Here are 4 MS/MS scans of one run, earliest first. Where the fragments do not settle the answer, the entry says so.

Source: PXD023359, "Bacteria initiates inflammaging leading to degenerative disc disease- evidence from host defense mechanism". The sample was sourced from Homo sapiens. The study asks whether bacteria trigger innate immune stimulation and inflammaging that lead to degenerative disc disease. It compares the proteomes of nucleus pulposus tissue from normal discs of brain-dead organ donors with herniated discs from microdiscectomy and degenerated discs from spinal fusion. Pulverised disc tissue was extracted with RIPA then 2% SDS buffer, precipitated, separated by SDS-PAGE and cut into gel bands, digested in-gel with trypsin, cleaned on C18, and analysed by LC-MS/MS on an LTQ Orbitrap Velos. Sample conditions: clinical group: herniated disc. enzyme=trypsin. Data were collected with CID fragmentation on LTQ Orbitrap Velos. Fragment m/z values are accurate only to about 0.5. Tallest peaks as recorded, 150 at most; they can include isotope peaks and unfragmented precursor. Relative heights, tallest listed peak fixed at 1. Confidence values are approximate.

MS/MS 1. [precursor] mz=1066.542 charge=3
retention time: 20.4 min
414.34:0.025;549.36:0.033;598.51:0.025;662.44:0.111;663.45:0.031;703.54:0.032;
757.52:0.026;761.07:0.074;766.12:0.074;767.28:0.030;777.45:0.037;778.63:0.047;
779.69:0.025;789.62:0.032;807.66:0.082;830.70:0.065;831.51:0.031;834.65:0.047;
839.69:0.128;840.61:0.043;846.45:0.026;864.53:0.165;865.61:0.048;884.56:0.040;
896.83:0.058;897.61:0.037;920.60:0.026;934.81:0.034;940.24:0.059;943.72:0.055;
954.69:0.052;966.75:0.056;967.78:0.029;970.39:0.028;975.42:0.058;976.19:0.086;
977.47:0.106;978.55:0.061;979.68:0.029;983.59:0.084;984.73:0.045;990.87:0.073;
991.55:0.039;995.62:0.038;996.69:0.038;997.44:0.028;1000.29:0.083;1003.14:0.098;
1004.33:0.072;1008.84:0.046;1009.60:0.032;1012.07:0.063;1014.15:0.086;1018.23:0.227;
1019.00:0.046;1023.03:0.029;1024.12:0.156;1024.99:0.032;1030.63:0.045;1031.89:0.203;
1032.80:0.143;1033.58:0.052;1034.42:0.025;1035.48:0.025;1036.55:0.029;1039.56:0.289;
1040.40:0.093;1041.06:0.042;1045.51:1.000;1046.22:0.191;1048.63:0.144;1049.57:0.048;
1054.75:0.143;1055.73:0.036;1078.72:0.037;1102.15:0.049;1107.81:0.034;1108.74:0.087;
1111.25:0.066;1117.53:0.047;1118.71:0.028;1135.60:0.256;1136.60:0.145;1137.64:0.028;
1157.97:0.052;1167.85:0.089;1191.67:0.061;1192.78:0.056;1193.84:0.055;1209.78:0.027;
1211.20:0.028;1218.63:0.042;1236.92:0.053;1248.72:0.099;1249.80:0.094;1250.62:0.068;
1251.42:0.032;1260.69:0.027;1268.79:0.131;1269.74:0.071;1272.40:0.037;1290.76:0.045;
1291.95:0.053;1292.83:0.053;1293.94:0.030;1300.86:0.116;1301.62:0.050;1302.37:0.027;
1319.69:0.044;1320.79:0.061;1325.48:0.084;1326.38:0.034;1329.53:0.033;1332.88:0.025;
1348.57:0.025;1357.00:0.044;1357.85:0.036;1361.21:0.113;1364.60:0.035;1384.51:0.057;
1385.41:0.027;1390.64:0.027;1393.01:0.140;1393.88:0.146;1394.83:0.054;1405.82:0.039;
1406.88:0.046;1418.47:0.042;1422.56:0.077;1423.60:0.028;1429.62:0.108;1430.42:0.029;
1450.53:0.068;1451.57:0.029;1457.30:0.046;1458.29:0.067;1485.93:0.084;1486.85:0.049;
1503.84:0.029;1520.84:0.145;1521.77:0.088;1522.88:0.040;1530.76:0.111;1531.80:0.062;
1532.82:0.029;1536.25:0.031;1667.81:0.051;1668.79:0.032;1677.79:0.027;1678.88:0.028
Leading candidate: KVADALTNAVAHVDDM(+15.99)PNALSALSDLHAH(+57.02)K, 0.40 / KVADALTNAVAHVDDM(+15.99)PNALSALSDLH(+57.02)AHK, 0.35
Same sequence; the site is what is uncertain.
Ion assignments for the leading candidate: 414.34 b4, 549.36 y4, 662.44 y5, 663.45 y5 M+1, 777.45 y6, 839.69 y15++, 864.53 y7, 865.61 y7 M+1, 884.56 b9, 977.47 y8, 978.55 y8 M+1, 983.59 b10, 984.73 b10 M+1, 1030.63 y9-H2O, 1031.89 b20++, 1048.63 y9, 1049.57 y9 M+1, 1054.75 b11, 1055.73 b11 M+1, 1135.60 y10, 1136.60 y10 M+1, 1167.85 b23++, 1191.67 b12, 1192.78 b12 M+1, 1248.72 y11, 1249.80 y11 M+1, 1268.79 b25++, 1290.76 b13, 1300.86 y24++, 1319.69 y12, 1325.48 b26++, 1393.01 y26++, 1393.88 b27++, 1405.82 b14, 1429.62 b28++, 1485.93 y28++, 1520.84 b15, 1521.77 b15 M+1, 1530.76 y14, 1531.80 y14 M+1, 1667.81 b16, 1668.79 b16 M+1

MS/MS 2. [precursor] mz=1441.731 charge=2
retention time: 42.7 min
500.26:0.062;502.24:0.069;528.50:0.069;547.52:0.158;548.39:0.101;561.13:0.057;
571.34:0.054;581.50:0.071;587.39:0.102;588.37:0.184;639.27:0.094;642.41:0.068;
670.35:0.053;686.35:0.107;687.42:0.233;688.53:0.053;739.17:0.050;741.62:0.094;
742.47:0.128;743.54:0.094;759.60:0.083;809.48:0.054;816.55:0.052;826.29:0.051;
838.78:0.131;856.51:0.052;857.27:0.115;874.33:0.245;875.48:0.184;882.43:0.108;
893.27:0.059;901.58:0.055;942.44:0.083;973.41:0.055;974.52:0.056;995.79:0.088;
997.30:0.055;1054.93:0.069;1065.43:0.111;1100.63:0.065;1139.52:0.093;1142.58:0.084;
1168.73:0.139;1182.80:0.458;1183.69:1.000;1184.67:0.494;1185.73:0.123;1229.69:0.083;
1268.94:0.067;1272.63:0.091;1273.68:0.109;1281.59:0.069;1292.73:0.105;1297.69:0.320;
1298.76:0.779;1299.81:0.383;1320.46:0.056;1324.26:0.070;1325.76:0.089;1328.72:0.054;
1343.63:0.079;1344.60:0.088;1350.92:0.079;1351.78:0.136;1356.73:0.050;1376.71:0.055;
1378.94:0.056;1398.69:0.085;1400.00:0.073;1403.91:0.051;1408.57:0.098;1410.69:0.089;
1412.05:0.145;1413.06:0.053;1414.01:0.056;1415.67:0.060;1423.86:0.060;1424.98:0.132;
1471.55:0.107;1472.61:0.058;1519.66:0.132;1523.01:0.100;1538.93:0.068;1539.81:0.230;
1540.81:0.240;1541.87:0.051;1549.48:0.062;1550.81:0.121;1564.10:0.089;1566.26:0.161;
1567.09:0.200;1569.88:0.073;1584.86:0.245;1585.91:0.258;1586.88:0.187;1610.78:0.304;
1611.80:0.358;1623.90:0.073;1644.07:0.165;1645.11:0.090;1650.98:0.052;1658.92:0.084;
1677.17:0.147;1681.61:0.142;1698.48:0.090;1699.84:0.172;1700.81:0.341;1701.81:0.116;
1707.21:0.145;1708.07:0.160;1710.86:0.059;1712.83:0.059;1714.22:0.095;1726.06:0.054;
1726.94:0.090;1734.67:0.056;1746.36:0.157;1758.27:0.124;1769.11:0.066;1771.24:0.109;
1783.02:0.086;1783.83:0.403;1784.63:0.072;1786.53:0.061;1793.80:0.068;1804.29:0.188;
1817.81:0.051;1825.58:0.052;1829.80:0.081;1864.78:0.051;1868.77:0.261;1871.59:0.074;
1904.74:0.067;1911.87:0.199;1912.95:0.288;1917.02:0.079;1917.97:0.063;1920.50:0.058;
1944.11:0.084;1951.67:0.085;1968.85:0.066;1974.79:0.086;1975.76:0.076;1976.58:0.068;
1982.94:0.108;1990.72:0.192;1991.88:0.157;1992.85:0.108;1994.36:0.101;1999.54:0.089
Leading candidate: AFQTVVLDPEGDAQIDPNWVVLN(+0.98)QGR, 0.45 / AFQTVVLDPEGDAQIDPNWVVLNQ(+0.98)GR, 0.25 / AFQTVVLDPEGDAQIDPN(+0.98)WVVLNQGR, 0.15
Same sequence; the site is what is uncertain.
Protein match: Cartilage oligomeric matrix protein (COMP, P49747)
Ion assignments for the leading candidate: 571.34 y5-NH3, 588.37 y5, 670.35 y6-NH3, 687.42 y6, 688.53 y6 M+1, 742.47 b7-NH3, 759.60 b7, 856.51 b8-H2O, 1100.63 b10, 1139.52 b11-H2O, 1168.73 y21++, 1183.69 y10, 1184.67 y10 M+1, 1272.63 b12, 1281.59 y11-NH3, 1298.76 y11, 1299.81 y11 M+1, 1325.76 b13-H2O, 1343.63 b13, 1539.81 y13, 1540.81 y13 M+1, 1584.86 b15, 1585.91 b15 M+1, 1610.78 y14, 1611.80 y14 M+1, 1699.84 b16, 1783.02 y16, 1911.87 y17, 1912.95 y17 M+1

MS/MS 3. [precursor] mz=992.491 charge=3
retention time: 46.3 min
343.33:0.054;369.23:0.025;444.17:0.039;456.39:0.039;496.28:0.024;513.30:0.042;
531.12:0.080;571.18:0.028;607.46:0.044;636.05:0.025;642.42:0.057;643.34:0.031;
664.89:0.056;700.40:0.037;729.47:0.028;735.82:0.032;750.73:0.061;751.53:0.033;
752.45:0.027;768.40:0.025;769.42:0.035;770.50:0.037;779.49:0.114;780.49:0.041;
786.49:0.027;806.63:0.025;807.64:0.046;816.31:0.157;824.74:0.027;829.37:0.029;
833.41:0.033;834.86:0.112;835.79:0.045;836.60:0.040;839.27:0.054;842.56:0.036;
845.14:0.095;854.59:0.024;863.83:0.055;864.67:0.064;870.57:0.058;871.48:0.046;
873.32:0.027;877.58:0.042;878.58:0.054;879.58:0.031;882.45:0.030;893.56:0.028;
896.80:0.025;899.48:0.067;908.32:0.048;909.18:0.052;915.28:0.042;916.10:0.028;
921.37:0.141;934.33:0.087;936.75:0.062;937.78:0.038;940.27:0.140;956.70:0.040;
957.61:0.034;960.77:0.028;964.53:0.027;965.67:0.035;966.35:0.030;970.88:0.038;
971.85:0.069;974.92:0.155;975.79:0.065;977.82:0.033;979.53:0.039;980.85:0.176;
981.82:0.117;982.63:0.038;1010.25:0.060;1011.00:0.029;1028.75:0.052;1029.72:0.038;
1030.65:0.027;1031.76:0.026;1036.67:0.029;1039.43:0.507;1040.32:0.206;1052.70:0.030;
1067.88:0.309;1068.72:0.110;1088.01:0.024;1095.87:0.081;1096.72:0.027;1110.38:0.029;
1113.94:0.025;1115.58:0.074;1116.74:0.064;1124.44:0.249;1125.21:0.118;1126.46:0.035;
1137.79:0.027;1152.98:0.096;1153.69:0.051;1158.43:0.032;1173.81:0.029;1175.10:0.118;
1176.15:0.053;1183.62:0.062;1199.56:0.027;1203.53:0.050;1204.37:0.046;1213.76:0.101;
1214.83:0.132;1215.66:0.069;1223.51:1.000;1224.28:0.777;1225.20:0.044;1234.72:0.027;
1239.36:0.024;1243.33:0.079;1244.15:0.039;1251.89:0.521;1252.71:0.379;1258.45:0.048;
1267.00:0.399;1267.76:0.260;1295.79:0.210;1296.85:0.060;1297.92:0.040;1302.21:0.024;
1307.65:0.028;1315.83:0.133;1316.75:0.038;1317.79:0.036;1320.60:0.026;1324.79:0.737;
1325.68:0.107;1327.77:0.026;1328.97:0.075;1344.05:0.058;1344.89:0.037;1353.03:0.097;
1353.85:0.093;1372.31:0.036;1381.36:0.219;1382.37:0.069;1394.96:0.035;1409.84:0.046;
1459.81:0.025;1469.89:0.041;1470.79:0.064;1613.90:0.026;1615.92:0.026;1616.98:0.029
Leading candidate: (+57.02)-TGLDSPTGIDFSDITANSFTVHWIAPR, 0.55 / TGLD(+57.02)SPTGIDFSDITANSFTVHWIAPR, 0.15
Same sequence; the site is what is uncertain.
Ion assignments for the leading candidate: 343.33 y3, 444.17 b4, 456.39 y4, 642.42 y5, 643.34 y5 M+1, 729.47 b7, 779.49 y6, 780.49 y6 M+1, 786.49 b8, 845.14 y23+++, 878.58 y7, 879.58 y7 M+1, 899.48 b9, 979.53 y8, 1039.43 y18++, 1095.87 y19++, 1124.44 y20++, 1213.76 y10, 1223.51 y22++, 1251.89 b23-H2O++, 1267.00 y23++, 1327.77 y11, 1353.03 b25++

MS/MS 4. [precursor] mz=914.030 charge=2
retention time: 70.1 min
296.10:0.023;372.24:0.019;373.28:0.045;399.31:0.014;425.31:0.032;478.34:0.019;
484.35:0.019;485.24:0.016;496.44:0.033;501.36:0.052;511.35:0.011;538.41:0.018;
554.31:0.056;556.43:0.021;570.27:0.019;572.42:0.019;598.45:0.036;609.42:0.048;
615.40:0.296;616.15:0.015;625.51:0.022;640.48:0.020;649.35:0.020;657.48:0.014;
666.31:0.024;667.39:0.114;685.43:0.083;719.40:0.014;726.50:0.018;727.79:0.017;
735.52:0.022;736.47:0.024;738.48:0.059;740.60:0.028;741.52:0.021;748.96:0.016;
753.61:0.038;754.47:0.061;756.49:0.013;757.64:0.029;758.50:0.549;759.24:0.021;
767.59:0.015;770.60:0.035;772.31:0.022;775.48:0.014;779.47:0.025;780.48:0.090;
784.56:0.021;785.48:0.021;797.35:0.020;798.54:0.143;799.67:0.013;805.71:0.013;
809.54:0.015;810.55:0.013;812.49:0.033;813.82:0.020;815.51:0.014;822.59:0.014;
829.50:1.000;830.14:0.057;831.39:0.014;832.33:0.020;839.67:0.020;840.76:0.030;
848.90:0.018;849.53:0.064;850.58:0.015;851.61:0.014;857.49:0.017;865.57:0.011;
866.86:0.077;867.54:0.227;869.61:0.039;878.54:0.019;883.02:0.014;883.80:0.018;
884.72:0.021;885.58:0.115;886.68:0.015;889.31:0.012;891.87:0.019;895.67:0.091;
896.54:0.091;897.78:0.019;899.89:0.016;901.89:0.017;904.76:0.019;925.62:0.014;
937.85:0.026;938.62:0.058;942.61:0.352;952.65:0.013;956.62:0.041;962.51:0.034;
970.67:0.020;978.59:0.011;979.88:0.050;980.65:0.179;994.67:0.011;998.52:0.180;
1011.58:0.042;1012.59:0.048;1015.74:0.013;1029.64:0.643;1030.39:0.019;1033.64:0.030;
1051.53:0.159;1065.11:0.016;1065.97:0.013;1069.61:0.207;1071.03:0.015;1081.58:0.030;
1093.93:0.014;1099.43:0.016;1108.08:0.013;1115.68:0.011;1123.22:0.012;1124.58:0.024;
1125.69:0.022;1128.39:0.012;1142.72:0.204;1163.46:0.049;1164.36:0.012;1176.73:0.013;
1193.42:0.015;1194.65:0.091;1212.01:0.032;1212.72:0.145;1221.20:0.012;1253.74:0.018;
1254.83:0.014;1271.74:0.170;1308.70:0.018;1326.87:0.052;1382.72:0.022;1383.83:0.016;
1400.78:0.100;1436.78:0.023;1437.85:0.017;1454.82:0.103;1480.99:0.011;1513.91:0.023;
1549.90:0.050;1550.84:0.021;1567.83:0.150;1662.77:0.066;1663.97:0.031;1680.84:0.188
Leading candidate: LSLLEELSLAE(+14.02)NQLLK, 0.90
Monoisotopic mass: 1826.0401 Da; Bond coverage: 13 of 15; Protein match: Mimecan (OGN, P20774)
Ion assignments: 373.28 y3, 501.36 y4, 556.43 b5, 598.45 y5-NH3, 615.40 y5, 667.39 b6-H2O, 685.43 b6, 757.64 y13++, 758.50 y6, 770.60 a7, 780.48 b7-H2O, 798.54 b7, 799.67 b7 M+1, 812.49 y7-NH3, 829.50 y7, 867.54 b8-H2O, 885.58 b8, 886.68 b8 M+1, 942.61 y8, 980.65 b9-H2O, 998.52 b9, 1011.58 y9-H2O, 1012.59 y9-NH3, 1029.64 y9, 1051.53 b10-H2O, 1069.61 b10, 1142.72 y10, 1194.65 b11-H2O, 1212.72 b11, 1271.74 y11, 1326.87 b12, 1382.72 y12-H2O, 1383.83 y12-H2O M+1, 1400.78 y12, 1436.78 b13-H2O, 1454.82 b13, 1513.91 y13, 1549.90 b14-H2O, 1567.83 b14, 1680.84 b15